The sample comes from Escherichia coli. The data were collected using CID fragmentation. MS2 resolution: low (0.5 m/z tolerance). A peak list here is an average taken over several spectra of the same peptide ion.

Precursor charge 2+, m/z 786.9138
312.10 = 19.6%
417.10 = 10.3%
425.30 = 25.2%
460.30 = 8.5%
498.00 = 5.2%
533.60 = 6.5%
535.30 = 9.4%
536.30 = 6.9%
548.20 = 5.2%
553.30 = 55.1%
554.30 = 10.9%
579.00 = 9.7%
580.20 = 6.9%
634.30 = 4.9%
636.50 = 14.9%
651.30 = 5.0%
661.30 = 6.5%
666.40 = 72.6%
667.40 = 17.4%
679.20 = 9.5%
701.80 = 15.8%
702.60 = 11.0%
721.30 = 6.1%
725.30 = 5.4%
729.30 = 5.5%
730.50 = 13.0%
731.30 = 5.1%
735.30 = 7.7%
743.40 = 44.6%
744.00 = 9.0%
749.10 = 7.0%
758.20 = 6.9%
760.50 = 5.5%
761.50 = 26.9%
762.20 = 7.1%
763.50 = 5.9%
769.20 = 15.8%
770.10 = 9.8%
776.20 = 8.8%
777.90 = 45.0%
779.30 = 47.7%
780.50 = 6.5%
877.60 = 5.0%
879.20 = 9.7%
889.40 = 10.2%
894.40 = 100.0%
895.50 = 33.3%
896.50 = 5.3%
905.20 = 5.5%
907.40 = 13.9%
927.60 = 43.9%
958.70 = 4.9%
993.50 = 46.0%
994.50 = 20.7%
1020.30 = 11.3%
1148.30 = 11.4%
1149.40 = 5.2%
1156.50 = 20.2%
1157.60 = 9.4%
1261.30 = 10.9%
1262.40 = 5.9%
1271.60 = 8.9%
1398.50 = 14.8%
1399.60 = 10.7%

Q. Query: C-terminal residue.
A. Arginine, i.e. R.

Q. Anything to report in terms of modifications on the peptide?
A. The answer is no.

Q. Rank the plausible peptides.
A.
  LGMDYVDILQIHR - 99%

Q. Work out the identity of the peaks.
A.
312.10 → y2
425.30 → y3
553.30 → y4
666.40 → y5
779.30 → y6
894.40 → y7
993.50 → y8
1156.50 → y9
579.00 → y9^2+
1271.60 → y10
636.50 → y10^2+
701.80 → y11^2+
730.50 → y12^2+
417.10 → b4
679.20 → b6
907.40 → b8
1020.30 → b9
1148.30 → b10
1398.50 → b12
535.30 → y4-H2O
721.30 → y12-H2O^2+
661.30 → b6-H2O
776.20 → b7-H2O
889.40 → b8-H2O
651.30 → a6
777.90 → prec-H2O^2+
554.30 → y4 iso1
667.40 → y5 iso1
895.50 → y7 iso1
994.50 → y8 iso1
1149.40 → b10 iso1
1157.60 → y9 iso1
1399.60 → b12 iso1